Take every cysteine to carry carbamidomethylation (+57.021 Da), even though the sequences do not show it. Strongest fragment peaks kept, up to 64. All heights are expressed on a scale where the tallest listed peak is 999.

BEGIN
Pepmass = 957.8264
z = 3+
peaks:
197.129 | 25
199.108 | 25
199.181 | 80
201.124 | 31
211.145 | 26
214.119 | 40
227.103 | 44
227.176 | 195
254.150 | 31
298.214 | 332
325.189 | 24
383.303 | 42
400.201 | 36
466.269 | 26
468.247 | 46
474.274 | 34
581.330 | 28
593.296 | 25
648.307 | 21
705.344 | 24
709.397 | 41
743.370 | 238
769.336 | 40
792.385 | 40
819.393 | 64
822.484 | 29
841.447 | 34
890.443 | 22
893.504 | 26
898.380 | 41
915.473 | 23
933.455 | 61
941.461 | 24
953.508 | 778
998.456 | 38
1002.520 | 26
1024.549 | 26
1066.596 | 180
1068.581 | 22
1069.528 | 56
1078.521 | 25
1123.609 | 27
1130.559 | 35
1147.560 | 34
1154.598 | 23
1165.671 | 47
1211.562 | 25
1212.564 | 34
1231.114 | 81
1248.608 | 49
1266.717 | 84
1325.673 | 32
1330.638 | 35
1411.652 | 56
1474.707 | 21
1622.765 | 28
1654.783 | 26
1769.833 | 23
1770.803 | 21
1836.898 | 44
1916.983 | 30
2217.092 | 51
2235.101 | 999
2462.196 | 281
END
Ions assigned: internal PT 199.11 | a2 199.18 | y2-NH3 201.12 | internal LP 211.15 | internal PE 227.10 | b2 227.18 | b3 298.21 | internal PPTAV 466.27 | y4 468.25 | y5 581.33 | internal PEPPTA 593.30 | y7 709.40 | y8 822.48 | y9 893.50 | b17-H2O(2+) 915.47 | y10 1024.55 | y20(2+) 1069.53 | y11 1123.61 | y23(2+) 1231.11 | y13 1325.67 | y15 1622.77 | y16 1769.83 | y21-H2O 2217.09 | y21 2235.10
Best candidate: LLALPEPPTAVFCHSDVMALGALSYAK (very high, 99%)
PTMs: only the fixed ones
Chemical formula: C131H207N31O37S2
Calculated mass: 2870.4711 Da
Precursor error: -4.8 ppm
Intensity explained: 45%
Measured neutral mass: 2870.457 Da
Order taken from the database: P5-E6, P8-V11, C13-H14, S15-D16, G21-A22, S24-K27

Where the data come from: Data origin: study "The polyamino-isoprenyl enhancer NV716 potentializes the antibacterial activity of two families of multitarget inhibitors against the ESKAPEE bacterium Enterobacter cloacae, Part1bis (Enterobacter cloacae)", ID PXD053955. Species of origin: Enterobacter cloacae. The sample: strain: ATCC 23355; material: cell lysate; extract: streptavidin enrichment of click-labelled proteins. enzyme=trypsin. Run on Q Exactive Plus. The software merged each recognised isotope cluster into one peak at charge 1.